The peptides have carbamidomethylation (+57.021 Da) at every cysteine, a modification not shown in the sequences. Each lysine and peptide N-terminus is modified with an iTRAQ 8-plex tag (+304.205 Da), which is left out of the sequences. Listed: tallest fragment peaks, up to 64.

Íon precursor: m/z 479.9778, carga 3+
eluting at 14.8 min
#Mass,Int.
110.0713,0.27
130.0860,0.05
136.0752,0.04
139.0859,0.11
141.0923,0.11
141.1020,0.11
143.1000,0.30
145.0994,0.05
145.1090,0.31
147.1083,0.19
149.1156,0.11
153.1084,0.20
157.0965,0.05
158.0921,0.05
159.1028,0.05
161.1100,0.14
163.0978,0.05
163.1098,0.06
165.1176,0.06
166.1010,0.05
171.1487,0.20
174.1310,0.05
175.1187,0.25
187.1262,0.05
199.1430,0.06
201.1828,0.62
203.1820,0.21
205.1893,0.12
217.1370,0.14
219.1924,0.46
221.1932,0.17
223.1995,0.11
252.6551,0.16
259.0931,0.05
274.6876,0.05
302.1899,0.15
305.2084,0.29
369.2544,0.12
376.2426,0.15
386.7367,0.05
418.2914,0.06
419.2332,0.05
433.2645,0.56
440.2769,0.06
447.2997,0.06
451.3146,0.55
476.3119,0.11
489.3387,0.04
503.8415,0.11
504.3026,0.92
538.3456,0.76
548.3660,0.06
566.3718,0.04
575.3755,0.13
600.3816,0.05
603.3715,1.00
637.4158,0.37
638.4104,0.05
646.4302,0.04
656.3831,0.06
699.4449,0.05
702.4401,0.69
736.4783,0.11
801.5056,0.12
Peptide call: QAVVVVSK
Match confidence: 99%
Mods: only the fixed ones; Precursor error: -4.2 ppm; Explained intensity: 49%; Bond coverage: 7 of 7; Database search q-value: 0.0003; From protein: Pro-interleukin-16 (A0A977R5J4); Protein's organism: Ctenopharyngodon idella; Measured neutral mass: 1436.912 Da; Residues whose order the peaks leave open: none
Ion assignments: y1+ = 451.31, y2+ = 538.35, y3+ = 637.42, y4+ = 736.48, b1+ = 433.26, b2+ = 504.30, b3+ = 603.37, b4+ = 702.44, b5+ = 801.51, a2+ = 476.31, a3+ = 575.38, int. VV-CO = 171.15, int. VV = 199.14, whole tag = 305.21

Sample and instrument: The peptides come from proteins digested with trypsin. The peptides were measured on Q Exactive.